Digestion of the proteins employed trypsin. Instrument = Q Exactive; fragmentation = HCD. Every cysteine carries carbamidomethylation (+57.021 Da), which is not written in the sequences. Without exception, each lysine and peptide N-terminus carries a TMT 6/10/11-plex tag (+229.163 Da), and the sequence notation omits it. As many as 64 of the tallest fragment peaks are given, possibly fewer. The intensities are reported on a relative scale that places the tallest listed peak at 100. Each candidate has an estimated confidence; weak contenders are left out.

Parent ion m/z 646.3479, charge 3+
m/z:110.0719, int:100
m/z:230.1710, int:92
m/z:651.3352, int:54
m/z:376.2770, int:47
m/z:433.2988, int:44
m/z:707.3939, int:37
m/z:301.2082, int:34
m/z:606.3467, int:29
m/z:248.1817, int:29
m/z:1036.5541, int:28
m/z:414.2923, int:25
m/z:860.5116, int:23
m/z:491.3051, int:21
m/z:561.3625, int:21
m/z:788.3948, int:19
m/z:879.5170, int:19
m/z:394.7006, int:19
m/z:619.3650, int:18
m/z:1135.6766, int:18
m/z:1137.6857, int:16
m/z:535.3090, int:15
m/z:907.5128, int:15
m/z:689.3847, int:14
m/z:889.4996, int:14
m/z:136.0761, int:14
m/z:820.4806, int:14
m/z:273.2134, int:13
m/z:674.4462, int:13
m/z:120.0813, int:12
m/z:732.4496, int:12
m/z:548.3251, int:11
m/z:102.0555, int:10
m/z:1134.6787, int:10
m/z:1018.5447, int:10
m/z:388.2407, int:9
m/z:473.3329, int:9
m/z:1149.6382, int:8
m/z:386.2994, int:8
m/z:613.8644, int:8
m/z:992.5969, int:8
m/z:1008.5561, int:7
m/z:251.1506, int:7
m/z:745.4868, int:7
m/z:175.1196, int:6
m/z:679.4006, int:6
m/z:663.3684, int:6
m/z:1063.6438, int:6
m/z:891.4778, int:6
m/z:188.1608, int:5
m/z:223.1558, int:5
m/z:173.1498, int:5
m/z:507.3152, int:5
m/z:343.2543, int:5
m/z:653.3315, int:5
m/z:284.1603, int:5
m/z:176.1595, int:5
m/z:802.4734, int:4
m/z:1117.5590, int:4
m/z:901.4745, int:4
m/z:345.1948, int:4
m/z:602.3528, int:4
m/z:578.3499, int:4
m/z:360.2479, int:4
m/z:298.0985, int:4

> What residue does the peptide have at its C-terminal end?
The residue is lysine (K).

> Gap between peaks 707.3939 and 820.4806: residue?
Gap: 113.0867 | Match: leucine or isoleucine (L/I) | Residue mass: 113.0841

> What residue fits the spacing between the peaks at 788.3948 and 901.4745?
The difference is 113.0797, which corresponds to leucine or isoleucine (L/I), residue mass 113.0841.

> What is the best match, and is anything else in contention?
#1 GTFATLSELHCDK, 0.99

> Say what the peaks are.
102.0555 Imm-E, 110.0719 Imm-H, 120.0813 Imm-F, 223.1558 int LH-CO, 230.1710 intact tag, 251.1506 int LH, 298.0985 int HC, 360.2479 a2, 376.2770 y1, 388.2407 b2, 394.7006 y4++, 491.3051 y2, 507.3152 a3, 535.3090 b3, 578.3499 a4, 606.3467 b4, 651.3352 y3, 679.4006 a5, 689.3847 b5-H2O, 707.3939 b5, 788.3948 y4, 802.4734 b6-H2O, 820.4806 b6, 889.4996 b7-H2O, 901.4745 y5, 907.5128 b7, 1008.5561 a8, 1018.5447 b8-H2O, 1036.5541 b8, 1117.5590 y7, 1149.6382 b9
Probably mixed in: AIFLADGK, charge 2, m/z 646.91; its peaks: 414.2923 b2, 433.2988 y2, 548.3251 y3, 561.3625 b3, 619.3650 y4, 674.4462 b4, 732.4496 y5, 745.4868 b5, 860.5116 b6, 879.5170 y6, 992.5969 y7